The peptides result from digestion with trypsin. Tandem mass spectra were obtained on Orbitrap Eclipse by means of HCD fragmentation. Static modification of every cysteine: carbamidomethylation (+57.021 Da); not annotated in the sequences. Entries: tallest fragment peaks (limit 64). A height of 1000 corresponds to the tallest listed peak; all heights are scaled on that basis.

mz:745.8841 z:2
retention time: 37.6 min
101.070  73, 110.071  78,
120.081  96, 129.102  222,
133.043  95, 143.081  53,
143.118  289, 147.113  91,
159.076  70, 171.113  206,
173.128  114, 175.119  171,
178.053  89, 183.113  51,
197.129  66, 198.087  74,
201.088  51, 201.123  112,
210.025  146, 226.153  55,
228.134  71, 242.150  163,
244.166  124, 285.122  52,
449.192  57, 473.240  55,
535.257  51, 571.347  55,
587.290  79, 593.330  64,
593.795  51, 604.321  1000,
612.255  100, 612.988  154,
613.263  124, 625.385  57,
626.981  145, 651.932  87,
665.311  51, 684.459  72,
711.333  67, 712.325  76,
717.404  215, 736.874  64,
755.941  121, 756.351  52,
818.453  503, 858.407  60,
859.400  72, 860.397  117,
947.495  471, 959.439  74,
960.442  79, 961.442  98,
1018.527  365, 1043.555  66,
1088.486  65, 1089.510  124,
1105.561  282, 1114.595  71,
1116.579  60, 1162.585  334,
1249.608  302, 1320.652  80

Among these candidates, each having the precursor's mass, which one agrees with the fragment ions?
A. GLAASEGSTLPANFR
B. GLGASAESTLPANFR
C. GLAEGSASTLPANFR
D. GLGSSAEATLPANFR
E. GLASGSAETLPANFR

E. Count of matched b and y ions: 8 for A, 8 for B, 8 for C, 9 for D and 13 for E.

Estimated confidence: 99%
Annotated peaks:
ion	m/z
y1	175.119
y5	604.321
y6	717.404
y7	818.453
y8	947.495
y9	1018.527
y10	1105.561
y11	1162.585
y12	1249.608
y13	1320.652
b2	171.113
b3	242.150
b6	473.240
y5-NH3	587.290
b9-H2O	756.351
a2	143.118
p-H2O^2	736.874
AS internal	159.076
AE internal	201.088
imm. F	120.081